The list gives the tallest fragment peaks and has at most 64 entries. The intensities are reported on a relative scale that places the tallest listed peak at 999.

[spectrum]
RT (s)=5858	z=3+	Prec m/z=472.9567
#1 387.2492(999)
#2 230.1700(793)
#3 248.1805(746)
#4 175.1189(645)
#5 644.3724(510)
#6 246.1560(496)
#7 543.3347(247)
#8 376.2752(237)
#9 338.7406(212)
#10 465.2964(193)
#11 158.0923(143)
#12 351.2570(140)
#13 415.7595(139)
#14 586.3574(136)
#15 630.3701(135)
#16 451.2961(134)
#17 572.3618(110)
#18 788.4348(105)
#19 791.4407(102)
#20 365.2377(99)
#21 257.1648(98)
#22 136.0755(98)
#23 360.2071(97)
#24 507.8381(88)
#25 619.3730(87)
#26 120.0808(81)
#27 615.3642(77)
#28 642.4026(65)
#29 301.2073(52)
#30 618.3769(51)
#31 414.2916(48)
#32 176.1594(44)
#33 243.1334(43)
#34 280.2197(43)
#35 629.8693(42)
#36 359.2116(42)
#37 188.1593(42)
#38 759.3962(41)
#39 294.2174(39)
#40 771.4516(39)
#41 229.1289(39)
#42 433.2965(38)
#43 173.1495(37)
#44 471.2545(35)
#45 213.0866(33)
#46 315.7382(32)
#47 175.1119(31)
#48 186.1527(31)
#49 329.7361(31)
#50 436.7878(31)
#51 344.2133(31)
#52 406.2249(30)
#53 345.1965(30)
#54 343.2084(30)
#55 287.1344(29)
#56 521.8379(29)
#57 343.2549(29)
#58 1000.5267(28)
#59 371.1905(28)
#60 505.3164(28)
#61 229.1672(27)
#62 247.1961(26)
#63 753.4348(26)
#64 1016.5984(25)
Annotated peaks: 387.2492 b3^2+; 230.1700 whole tag; 175.1189 y1; 644.3724 y6; 246.1560 y2; 465.2964 b5^2+; 158.0923 y1-NH3; 415.7595 b4^2+; 586.3574 b7^2+; 243.1334 int(LE); 759.3962 y7; 294.2174 b1^2+; 229.1289 y2-NH3; 471.2545 y4-NH3; 329.7361 b2^2+; 521.8379 b6^2+
Leading candidate: [+229.1629]-K[+229.1629]AN[+0.9840]GVLEAR (secure, 99%)
PTMs: a TMT 6/10/11-plex tag on the N-terminus, a TMT 6/10/11-plex tag on K1 and deamidation on N3; Molecular formula: C56[13C]8H111N15[15N]2O18; Precursor mass error: -1.4 ppm; Matched intensity: 52%; Cleavages seen: 8 of 8; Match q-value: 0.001; Source protein: Choline transporter-like protein 2 (SLC44A2, Q8IWA5); Location: 210-218; Taxon: Homo sapiens; Residues whose order the peaks leave open: none

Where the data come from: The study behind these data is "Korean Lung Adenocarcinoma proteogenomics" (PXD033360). Source organism: Homo sapiens. Digested with trypsin. The spectra come from Q Exactive, and fragmentation was by HCD.